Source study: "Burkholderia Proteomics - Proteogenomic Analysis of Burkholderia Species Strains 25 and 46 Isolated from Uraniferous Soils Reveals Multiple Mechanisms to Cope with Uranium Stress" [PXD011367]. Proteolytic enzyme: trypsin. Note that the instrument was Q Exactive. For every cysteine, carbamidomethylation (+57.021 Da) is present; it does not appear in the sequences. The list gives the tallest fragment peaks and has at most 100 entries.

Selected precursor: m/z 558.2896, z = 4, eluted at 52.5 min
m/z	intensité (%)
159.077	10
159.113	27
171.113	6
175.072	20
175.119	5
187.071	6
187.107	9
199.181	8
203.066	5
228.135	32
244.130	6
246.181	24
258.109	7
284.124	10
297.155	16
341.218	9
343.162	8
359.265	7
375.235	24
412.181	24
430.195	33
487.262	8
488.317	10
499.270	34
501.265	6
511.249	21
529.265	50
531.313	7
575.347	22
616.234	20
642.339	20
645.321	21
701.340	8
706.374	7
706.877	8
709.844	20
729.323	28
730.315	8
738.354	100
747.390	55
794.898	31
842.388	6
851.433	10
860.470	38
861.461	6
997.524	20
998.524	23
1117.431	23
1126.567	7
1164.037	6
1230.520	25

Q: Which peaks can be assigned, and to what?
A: GE-CO internal at 159.08, SV-CO internal at 159.11, AV internal at 171.11, a2+ at 175.07, GE internal at 187.07, SV internal at 187.11, b2+ at 203.07, VGA internal at 228.14, SVG internal at 244.13, y2+ at 246.18, b3-H2O+ at 284.12, GAVI internal at 341.22, y3+ at 359.27, b5-H2O+ at 412.18, b5+ at 430.20, y9++ at 499.27, a6+ at 501.27, b6-H2O+ at 511.25, b6+ at 529.27, y5+ at 531.31, b7+ at 642.34, y11++ at 645.32, y12-NH3++ at 701.34, y12++ at 709.84, y13++ at 738.35, y7+ at 747.39, y14++ at 794.90, y15++ at 851.43, y8+ at 860.47, y9+ at 997.52, y9+ M+1 at 998.52, y10+ at 1126.57

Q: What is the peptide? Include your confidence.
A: DSVGAVILGEYEHISEGDIVK (confidence 99%)

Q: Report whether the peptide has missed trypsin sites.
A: Missed sites: 0.

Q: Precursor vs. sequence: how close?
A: Theoretical m/z = 558.2864, thus error = +5.7 ppm.